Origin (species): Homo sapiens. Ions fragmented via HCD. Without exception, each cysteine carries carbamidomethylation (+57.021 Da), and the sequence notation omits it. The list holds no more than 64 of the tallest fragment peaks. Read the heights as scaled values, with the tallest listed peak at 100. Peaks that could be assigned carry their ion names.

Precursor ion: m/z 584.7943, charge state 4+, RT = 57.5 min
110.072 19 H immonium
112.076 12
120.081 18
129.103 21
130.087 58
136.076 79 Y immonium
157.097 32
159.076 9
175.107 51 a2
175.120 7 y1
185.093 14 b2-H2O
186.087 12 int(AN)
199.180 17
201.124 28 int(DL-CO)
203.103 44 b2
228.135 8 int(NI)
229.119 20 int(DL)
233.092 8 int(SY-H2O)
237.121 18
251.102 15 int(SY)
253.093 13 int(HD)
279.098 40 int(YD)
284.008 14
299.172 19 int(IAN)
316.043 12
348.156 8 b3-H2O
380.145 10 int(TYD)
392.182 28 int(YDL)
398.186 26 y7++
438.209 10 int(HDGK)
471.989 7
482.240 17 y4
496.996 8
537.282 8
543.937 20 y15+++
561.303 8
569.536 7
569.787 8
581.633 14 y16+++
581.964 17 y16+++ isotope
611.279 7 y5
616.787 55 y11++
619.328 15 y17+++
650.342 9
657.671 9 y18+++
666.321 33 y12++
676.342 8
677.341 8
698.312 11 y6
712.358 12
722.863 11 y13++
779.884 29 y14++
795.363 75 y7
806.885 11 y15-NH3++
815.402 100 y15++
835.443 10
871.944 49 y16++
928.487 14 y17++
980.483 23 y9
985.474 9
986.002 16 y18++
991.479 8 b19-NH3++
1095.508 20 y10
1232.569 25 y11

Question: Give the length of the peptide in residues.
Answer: 21 residues long.

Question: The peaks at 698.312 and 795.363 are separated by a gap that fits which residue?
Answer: That is a gap of 97.051, so it matches proline (P) (residue mass 97.053).

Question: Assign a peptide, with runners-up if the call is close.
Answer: TTYDLIANIVHDGKPSEGSYR, 99%

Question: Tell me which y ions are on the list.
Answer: y1, y4, y5, y6, y7, y9, y10, y11, y12, y13, y14, y15, y16, y17 and y18.

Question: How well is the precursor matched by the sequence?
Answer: Theory gives m/z 584.7934; the error is then +1.6 ppm.

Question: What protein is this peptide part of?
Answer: Ubiquitin carboxyl-terminal hydrolase 39 (USP39, Q53GS9), residues 495 to 515.